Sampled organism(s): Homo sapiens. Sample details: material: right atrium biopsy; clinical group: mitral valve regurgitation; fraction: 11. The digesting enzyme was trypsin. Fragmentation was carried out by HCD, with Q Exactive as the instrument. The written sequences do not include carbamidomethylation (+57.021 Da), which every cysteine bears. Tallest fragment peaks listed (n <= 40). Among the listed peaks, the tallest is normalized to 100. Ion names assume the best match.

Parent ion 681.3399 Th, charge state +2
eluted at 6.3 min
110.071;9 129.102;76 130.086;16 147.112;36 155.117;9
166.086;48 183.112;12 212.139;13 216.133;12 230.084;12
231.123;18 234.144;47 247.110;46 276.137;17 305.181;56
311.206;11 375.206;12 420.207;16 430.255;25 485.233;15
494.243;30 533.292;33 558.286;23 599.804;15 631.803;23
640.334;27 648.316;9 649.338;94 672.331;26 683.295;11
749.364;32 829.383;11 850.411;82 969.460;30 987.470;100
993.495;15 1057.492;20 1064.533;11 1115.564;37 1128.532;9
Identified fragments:
mz,ion
147.112,y1
234.144,y2
305.181,y3
420.207,y4
533.292,y5
648.316,y6
749.364,y7
850.411,y8
987.470,y9
494.243,y9^2
1115.564,y10
558.286,y10^2
631.803,y11^2
247.110,b2
375.206,b3
829.383,b7
1057.492,b9
1128.532,b10
129.102,y1-H2O
130.086,y1-NH3
216.133,y2-H2O
969.460,y9-H2O
485.233,y9-H2O^2
599.804,y11-CH4SO^2
183.112,b2-CH4SO
311.206,b3-CH4SO
993.495,b9-CH4SO
1064.533,b10-CH4SO
649.338,prec-CH4SO^2
672.331,prec-H2O^2
276.137,int(M(+15.99)K)
110.071,immonium H
Top hit: VM(+15.99)KHTTDLDASK
Certainty: 0.99
PTMs: oxidation on M2
Chemical formula: C56H96N16O21S
Matched intensity: 86%
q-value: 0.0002
Source protein: Creatine kinase S-type, mitochondrial (CKMT2, P17540)
Protein's organism: Homo sapiens
Measured neutral mass: 1360.665 Da